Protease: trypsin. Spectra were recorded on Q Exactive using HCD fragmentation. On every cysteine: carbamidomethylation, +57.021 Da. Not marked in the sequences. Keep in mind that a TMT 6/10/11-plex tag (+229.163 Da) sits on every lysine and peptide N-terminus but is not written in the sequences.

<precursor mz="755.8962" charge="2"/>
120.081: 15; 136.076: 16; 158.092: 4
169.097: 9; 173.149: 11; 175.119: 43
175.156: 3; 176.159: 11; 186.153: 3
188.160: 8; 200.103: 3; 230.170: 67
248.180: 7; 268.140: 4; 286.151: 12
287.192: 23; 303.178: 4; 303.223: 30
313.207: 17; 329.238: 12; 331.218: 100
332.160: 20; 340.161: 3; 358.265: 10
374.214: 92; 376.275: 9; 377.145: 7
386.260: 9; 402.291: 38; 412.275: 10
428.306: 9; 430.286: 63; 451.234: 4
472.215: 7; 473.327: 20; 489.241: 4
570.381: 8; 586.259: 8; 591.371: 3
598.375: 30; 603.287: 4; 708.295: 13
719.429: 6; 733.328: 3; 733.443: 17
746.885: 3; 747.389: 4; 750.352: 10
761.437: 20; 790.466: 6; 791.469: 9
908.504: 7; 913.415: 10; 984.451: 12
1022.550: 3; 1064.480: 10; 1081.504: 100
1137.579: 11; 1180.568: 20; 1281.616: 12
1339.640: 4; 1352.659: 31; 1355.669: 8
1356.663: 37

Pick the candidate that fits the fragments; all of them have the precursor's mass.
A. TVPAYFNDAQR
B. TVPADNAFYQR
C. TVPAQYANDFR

Answer: A

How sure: 99%
Peak labels: 175.119 y1; 303.178 y2; 374.214 y3; 489.241 y4; 603.287 y5; 750.352 y6; 913.415 y7; 984.451 y8; 1081.504 y9; 1180.568 y10; 331.218 b1; 430.286 b2; 598.375 b4; 761.437 b5; 908.504 b6; 1022.550 b7; 1137.579 b8; 158.092 y1-NH3; 286.151 y2-NH3; 472.215 y4-NH3; 586.259 y5-NH3; 733.328 y6-NH3; 1064.480 y9-NH3; 412.275 b2-H2O; 303.223 a1; 402.291 a2; 570.381 a4; 733.443 a5; 746.885 p-H2O²⁺; 747.389 p-NH3²⁺; 169.097 PA internal; 200.103 AQ internal; 332.160 PAY internal; 377.145 FND internal; 708.295 PAYFND internal; 120.081 imm(F); 136.076 imm(Y); 230.170 tag ion